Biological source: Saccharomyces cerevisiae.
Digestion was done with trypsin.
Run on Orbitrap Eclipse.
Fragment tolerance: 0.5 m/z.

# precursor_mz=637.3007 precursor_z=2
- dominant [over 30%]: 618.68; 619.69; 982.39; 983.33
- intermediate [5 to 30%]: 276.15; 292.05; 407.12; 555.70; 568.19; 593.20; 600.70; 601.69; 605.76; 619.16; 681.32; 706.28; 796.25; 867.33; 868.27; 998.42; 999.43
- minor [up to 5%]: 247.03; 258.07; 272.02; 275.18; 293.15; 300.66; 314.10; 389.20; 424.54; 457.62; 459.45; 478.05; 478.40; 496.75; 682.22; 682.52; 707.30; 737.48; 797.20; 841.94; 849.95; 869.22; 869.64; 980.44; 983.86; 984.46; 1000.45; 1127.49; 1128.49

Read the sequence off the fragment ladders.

The precursor at m/z 637.3007 with charge 2+ has a neutral mass of 1272.587 Da.

Take water plus a proton (19.018) as the start and read the y series from the C-terminus:
y2 276.15: +257.13 = a mass that would fit A + W, or E + K/Q, or R + T
y4 568.19: +292.04 = a mass that would fit E + Y
y5 681.32: +113.13 = L/I
y6 796.25: +114.93 = D
y7 867.33: +71.08 = A
y8 982.39: +115.06 = D
Spacing between the final y ion and MH+: 291.20 = a mass that would fit K/Q + Y

For the b series, read from the N-terminus and start from a proton (1.007):
b2 292.05: +291.04 = a mass that would fit K/Q + Y
b3 407.12: +115.07 = D
b? 593.20: +186.08 = a mass that would fit W, or A + D, or E + G, or S + V
b? 706.28: +113.08 = L/I
b? 998.42: +292.14 = a mass that would fit E + Y
b? 1127.49: +129.07 = E
MH+ less water exceeds the last b ion by 128.09, corresponding to K/Q

Together the steps give [291.04 Da]DADL[292.14 Da]E(K/Q), with each open stretch written as its mass. Mass does not tell L from I, so L stands for either.

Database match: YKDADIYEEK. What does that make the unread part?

YK accounts for the 291.04 gap (calc. 291.158).
YE accounts for the 292.14 gap (calc. 292.106).
Whole peptide: calculated 1272.587 Da, measured 1272.587.

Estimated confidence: 0.99
Fragment annotation: y2 at 276.15 | y4 at 568.19 | y5 at 681.32 | y6 at 796.25 | y7 at 867.33 | y8 at 982.39 | y9^2 at 555.70 | b2 at 292.05 | b3 at 407.12 | b5 at 593.20 | b6 at 706.28 | b8 at 998.42 | b9 at 1127.49 | y2-H2O at 258.07 | b8-H2O at 980.44 | y5 M+1 at 682.22 | b6 M+1 at 707.30 | y6 M+1 at 797.20 | y8 M+1 at 983.33 | b8 M+1 at 999.43 | b9 M+1 at 1128.49